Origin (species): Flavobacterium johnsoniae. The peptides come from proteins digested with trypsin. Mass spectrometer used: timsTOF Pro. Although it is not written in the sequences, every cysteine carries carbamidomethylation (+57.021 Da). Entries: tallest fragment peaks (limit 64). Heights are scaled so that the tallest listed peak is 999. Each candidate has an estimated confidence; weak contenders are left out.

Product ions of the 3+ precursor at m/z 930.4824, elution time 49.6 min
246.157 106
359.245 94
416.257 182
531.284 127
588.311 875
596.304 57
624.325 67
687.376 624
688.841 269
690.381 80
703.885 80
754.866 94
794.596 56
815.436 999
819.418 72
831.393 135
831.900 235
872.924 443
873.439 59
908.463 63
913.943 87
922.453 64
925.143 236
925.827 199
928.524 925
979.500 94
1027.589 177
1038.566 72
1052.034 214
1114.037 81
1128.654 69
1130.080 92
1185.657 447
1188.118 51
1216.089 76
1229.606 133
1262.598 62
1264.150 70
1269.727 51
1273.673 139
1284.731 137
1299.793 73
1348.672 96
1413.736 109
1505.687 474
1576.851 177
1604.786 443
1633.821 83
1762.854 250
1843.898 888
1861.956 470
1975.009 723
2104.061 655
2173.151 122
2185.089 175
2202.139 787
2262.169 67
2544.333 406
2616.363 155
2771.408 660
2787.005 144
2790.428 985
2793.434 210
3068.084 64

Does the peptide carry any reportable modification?
No modification to report.

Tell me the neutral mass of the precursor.
A neutral mass of 2788.425 Da follows from (m/z − 1.00728) × 3.

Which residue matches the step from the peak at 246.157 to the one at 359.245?
Gap of 113.088 observed, consistent with residue mass 113.084 for leucine or isoleucine (L/I).

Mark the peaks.
y2 = 246.157 | y3 = 359.245 | y4 = 416.257 | y5 = 531.284 | y6 = 588.311 | b12 2+ = 624.325 | y7 = 687.376 | b13 2+ = 688.841 | y8 = 815.436 | b16 2+ = 831.393 | b16 2+ M+1 = 831.900 | b17-H2O 2+ = 872.924 | b18-H2O 2+ = 922.453 | y9 = 928.524 | b19-NH3 2+ = 979.500 | y10 = 1027.589 | b20 2+ = 1052.034 | y11 = 1128.654 | b22 2+ = 1130.080 | y12 = 1185.657 | b24 2+ = 1216.089 | b12-H2O = 1229.606 | b25-NH3 2+ = 1264.150 | y13 = 1284.731 | b14 = 1505.687 | b15 = 1604.786 | b17 = 1762.854 | b18-H2O = 1843.898 | b19 = 1975.009 | b21-NH3 = 2185.089 | b21 = 2202.139 | b25 = 2544.333

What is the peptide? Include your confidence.
KQVEGFESGATLEEVGTVLQVGDGIAR, confident

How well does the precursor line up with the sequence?
Theoretical m/z = 930.4820, thus error = +0.4 ppm.

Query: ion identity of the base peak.
m/z 815.436, ion y8, the last 8 residues (QVGDGIAR), charge 1+.